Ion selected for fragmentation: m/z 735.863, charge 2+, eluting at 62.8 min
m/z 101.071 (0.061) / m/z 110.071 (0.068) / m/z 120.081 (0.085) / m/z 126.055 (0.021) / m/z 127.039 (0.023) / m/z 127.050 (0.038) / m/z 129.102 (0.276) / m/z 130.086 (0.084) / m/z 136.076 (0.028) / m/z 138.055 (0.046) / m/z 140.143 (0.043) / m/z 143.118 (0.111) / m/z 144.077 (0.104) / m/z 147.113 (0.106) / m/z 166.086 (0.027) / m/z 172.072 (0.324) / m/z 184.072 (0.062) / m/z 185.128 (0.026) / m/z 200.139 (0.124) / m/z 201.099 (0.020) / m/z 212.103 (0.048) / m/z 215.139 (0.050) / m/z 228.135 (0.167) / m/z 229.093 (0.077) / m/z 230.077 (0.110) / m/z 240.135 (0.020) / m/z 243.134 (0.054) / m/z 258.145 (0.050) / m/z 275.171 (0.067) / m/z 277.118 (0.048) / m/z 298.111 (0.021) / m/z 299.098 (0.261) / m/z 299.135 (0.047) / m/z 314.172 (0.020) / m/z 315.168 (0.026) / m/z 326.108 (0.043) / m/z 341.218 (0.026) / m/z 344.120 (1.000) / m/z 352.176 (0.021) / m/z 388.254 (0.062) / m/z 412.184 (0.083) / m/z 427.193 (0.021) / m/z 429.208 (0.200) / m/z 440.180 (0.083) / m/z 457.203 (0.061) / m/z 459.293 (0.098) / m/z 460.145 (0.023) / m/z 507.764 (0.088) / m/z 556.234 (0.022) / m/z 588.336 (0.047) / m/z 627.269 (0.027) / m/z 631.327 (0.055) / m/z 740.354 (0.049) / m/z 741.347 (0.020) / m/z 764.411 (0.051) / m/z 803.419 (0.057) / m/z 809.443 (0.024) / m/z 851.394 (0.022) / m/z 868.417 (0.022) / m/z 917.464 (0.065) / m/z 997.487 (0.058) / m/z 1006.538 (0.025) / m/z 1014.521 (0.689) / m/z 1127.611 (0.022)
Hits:
- [Carbamidomethyl]-GGGDLPNSQEALQK (moderate)
Precursor neutral mass: 1469.711 Da
Peak annotations:
imm Q: 101.07
y1-H2O: 129.10
y1-NH3: 130.09
a2: 144.08
y1: 147.11
b2: 172.07
internal-AL: 185.13
a3: 201.10
internal-PN: 212.10
b3: 229.09
internal-GGD: 230.08
y2-NH3: 258.15
y2: 275.17
internal-PNS: 299.14
internal-EAL: 314.17
b4-H2O: 326.11
b4: 344.12
y3: 388.25
internal-PNSQ: 427.19
a5: 429.21
b5: 457.20
y4: 459.29
y9^2+: 507.76
internal-PNSQE: 556.23
y5: 588.34
internal-PNSQEA: 627.27
y7: 803.42
y8: 917.46
y9-NH3: 997.49
y9: 1014.52
y10: 1127.61

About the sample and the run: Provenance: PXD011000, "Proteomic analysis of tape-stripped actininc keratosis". Taxonomy: Homo sapiens. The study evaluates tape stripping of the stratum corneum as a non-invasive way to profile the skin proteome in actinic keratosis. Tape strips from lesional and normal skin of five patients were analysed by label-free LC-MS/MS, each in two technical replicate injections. Conditions of this sample: material: skin stratum corneum (tape strip); clinical group: actinic keratosis lesion. Proteolysis was carried out with trypsin. Precursors were fragmented using HCD; instrument: Q Exactive.